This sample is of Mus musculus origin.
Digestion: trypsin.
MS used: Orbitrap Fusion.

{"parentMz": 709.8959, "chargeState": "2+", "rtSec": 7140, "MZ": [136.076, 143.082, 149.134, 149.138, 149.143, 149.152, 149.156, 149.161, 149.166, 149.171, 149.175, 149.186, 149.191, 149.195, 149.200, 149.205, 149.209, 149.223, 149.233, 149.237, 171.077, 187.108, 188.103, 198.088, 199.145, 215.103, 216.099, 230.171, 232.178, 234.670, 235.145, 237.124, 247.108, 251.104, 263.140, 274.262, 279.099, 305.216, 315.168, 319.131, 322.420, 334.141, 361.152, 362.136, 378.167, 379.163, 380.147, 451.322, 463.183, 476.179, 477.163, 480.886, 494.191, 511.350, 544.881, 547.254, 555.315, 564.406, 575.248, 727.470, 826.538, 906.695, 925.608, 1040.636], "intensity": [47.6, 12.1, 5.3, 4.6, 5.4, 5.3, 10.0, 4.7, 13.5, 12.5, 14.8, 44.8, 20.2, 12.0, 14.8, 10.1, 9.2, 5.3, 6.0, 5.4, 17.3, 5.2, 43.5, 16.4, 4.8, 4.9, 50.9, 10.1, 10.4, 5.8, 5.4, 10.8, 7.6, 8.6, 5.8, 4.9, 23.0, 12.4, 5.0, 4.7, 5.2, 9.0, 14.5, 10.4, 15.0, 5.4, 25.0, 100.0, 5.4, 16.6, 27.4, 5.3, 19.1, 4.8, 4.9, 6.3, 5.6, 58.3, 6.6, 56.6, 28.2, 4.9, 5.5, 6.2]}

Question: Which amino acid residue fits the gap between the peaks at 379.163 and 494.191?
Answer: Delta = 115.028; match: aspartate (D) (residue mass 115.027).

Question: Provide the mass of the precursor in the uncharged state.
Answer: 1417.777 Da [(m/z − 1.00728) × 2].

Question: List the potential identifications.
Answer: NTYDVVYLK(tmtpro) (99%)

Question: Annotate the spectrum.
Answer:
- 451.322: y1
- 564.406: y2
- 727.470: y3
- 826.538: y4
- 925.608: y5
- 1040.636: y6
- 216.099: b2
- 379.163: b3
- 494.191: b4
- 198.088: b2-H2O
- 361.152: b3-H2O
- 362.136: b3-NH3
- 476.179: b4-H2O
- 477.163: b4-NH3
- 575.248: b5-H2O
- 188.103: a2
- 187.108: internal DV-CO
- 199.145: internal VV
- 215.103: internal DV
- 235.145: internal VY-CO
- 251.104: internal YD-CO
- 263.140: internal VY
- 279.099: internal YD
- 378.167: internal YDV
- 380.147: internal TYD
- 136.076: imm(Y)
- 305.216: tag ion

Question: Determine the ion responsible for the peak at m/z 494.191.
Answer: That's b4 at m/z 494.191, in other words the first 4 residues (NTYD), charge 1+.

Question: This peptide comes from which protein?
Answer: Disks large homolog 4 (Dlg4, Q62108), residues 234 to 242 (not unique: other genes encoding it, 3).

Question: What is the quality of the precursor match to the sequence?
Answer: From the calculated m/z, 709.8962, an error of -0.4 ppm follows.